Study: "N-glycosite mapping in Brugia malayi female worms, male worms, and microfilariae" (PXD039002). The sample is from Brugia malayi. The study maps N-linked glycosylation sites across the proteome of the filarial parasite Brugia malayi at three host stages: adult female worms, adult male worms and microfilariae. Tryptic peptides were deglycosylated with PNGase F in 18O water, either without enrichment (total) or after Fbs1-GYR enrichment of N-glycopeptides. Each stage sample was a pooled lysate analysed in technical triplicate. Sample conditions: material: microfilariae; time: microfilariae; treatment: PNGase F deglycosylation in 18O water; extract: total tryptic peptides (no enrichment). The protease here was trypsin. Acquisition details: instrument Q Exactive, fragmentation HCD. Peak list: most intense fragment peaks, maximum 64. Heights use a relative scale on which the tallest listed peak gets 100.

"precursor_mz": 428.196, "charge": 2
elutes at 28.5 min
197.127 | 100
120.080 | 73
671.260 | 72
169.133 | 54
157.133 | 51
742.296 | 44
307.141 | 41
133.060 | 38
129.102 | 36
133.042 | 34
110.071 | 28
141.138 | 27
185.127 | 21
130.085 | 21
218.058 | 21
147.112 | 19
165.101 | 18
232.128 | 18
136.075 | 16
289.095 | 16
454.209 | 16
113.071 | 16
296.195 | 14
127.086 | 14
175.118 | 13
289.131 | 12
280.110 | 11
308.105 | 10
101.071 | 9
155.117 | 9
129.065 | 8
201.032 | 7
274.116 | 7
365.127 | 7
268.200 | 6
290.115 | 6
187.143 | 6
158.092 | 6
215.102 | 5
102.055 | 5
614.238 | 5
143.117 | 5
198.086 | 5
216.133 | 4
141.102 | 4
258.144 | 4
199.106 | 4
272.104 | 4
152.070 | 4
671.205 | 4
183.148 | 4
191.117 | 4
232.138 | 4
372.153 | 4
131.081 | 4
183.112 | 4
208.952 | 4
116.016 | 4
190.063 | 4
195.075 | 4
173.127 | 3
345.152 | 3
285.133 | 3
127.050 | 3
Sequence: LAGC(+57.02)FC(+57.02)K (prob. 99%)
Elemental formula: C36H58N10O10S2
Calculated monoisotopic mass: 854.3779 Da
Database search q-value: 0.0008
Precursor neutral mass: 854.377 Da
Specificity: one end was not made by the enzyme
Fragment matches:
F immonium: 120.080
y(5): 671.260
a(2): 157.133
y(6): 742.296
y(2): 307.141
y(1)-18: 129.102
C(cam) immonium: 133.042
b(2): 185.127
y(1)-17: 130.085
y(1): 147.112
int(AGC(+57.02)): 289.095
y(3): 454.209
y(2)-18: 289.131
int(GC(+57.02)F): 365.127
y(2)-17: 290.115
y(4): 614.238